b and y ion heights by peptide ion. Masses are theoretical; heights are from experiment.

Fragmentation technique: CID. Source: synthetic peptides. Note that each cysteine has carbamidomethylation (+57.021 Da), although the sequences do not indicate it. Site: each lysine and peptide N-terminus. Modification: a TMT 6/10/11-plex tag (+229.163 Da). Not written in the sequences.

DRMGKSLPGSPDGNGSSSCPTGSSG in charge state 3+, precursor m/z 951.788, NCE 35
345.197	4	b1
505.225	12	y6
523.813	1	b5^2+
567.329	6	b6^2+
623.871	14	b7^2+
665.256	3	y7
672.397	1	b8^2+
689.360	1	b4
700.908	4	b9^2+
744.424	7	b10^2+
792.950	2	b11^2+
839.320	2	y9
850.464	100	b12^2+
878.974	2	b13^2+
926.352	1	y10
935.996	5	b14^2+
964.507	2	b15^2+
983.373	1	y11
1008.023	5	b16^2+
1046.618	1	b5
1051.539	5	b17^2+
1095.055	7	b18^2+
1111.513	3	y22^2+
1154.438	17	y13
1175.070	10	b19^2+
1246.734	6	b7
1255.084	9	y24^2+
1274.120	4	b21^2+
1302.631	4	b22^2+
1346.147	1	b23^2+
1366.518	3	y15
1607.624	4	y18
1699.920	1	b12

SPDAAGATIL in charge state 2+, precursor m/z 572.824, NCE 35
529.282	100	b3
545.329	50	y6
799.415	50	b7
900.462	75	b8

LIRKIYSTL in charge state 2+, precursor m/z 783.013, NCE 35
343.254	6	b1
456.338	8	b2
477.297	6	y6^2+
483.245	1	y4
485.352	12	b4^2+
541.894	17	b5^2+
555.348	6	y7^2+
596.329	6	y5
611.890	6	y8^2+
612.439	8	b3
623.426	31	b6^2+
666.942	32	b7^2+
717.466	100	b8^2+
953.587	5	y6
1082.781	4	b5
1109.688	4	y7
1222.772	6	y8
1332.877	1	b7

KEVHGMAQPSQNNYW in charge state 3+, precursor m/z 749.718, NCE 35
358.739	2	b2^2+
368.160	4	y2
476.803	8	b4^2+
505.313	4	b5^2+
570.834	10	b6^2+
606.352	16	b7^2+
670.381	100	b8^2+
716.471	2	b2
718.908	4	b9^2+
724.305	2	y5
762.424	4	b10^2+
826.453	24	b11^2+
883.475	18	b12^2+
908.390	20	y7
940.496	35	b13^2+
1022.028	16	b14^2+

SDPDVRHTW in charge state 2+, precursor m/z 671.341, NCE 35
317.202	3	b1
432.229	63	b2
443.204	4	y3
450.243	3	b6^2+
518.772	2	b7^2+
569.296	6	b8^2+
599.305	3	y4
644.309	89	b4
698.373	100	y5
743.377	1	b5
899.478	3	b6
910.453	47	y7

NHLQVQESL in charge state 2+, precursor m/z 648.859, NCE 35
219.134	1	y2
344.213	1	b1
348.177	3	y3
361.711	14	b4^2+
411.245	11	b5^2+
475.274	43	b6^2+
476.235	8	y4
477.256	1	y8^2+
481.272	7	b2
539.796	100	b7^2+
575.304	11	y5
583.312	55	b8^2+
594.356	18	b3
703.362	4	y6
722.415	26	b4
816.446	2	y7
821.483	40	b5
949.542	12	b6
1078.584	1	b7

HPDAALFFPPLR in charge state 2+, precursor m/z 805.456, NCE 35
367.229	33	b1
464.282	1	b2
482.309	9	y4
579.309	37	b3
629.377	5	y5
650.346	3	b4
721.383	4	b5
776.445	8	y6
834.467	4	b6
889.529	4	y7
960.567	4	y8
981.536	8	b7
1031.604	57	y9
1128.604	16	b8
1146.631	3	y10
1243.683	100	y11
1435.794	2	b11

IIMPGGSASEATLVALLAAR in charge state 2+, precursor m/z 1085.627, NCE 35
343.254	16	b1
430.277	1	y4
456.338	35	b2
543.361	2	y5
587.379	41	b3
614.398	4	y6
713.467	5	y7
741.453	3	b5
792.441	5	y17^2+
798.474	3	b6
826.551	3	y8
857.961	3	y18^2+
885.507	4	b7
927.599	4	y9
956.544	4	b8
998.636	11	y10
1043.576	3	b9
1127.678	3	y11
1172.618	4	b10
1214.710	7	y12
1243.655	3	b11
1285.747	5	y13
1344.703	2	b12
1372.779	5	y14
1429.801	6	y15
1457.787	1	b13
1486.822	8	y16
1556.856	2	b14
1583.875	100	y17
1627.893	2	b15
1714.916	23	y18
1740.977	2	b16
1828.000	18	y19

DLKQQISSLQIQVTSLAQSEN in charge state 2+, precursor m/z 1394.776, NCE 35
458.281	2	b2
477.194	2	y4
548.231	3	y5
661.315	2	y6
748.347	2	y7
800.477	70	b10^2+
815.539	15	b3
849.395	6	y8
857.019	48	b11^2+
921.048	100	b12^2+
943.598	14	b4
948.463	6	y9
970.583	85	b13^2+
1021.107	24	b14^2+
1064.623	20	b15^2+
1071.656	37	b5
1076.522	6	y10
1121.165	11	b16^2+
1156.683	79	b17^2+
1184.740	56	b6
1189.606	3	y11
1220.712	28	b18^2+
1222.682	1	y20^2+
1264.228	8	b19^2+
1271.772	24	b7
1317.664	3	y12
1328.750	34	b20^2+
1358.804	15	b8
1430.749	1	y13
1471.888	41	b9
1599.947	65	b10
1604.813	2	y15
1713.031	72	b11
1841.090	36	b12
1940.158	37	b13
1974.014	1	y18

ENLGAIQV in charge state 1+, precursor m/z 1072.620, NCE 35
359.213	5	b1
473.256	11	b2
586.340	18	b3
643.361	25	b4
714.414	81	y7
827.482	100	b6
955.541	76	b7

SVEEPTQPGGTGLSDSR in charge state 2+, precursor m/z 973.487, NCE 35
317.202	10	b1
377.178	1	y3
416.271	13	b2
464.210	2	y4
545.313	46	b3
577.294	1	y5
634.315	5	y6
674.356	80	b4
735.363	4	y7
771.409	5	b5
792.385	5	y8
849.406	5	y9
872.456	11	b6
946.459	90	y10
1000.515	61	b7
1074.517	6	y11
1097.568	2	b8
1154.589	4	b9
1175.565	5	y12
1211.611	5	b10
1272.618	100	y13
1312.658	4	b11
1369.680	2	b12
1401.661	24	y14
1482.764	5	b13
1530.703	15	y15
1569.796	2	b14
1629.771	8	y16
1684.823	52	b15
1771.855	3	b16

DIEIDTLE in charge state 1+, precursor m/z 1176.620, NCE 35
345.197	13	b1
458.281	20	b2
587.324	62	b3
590.303	2	y5
700.408	36	b4
719.346	5	y6
815.435	100	b5
832.430	3	y7
916.482	25	b6
1029.567	17	b7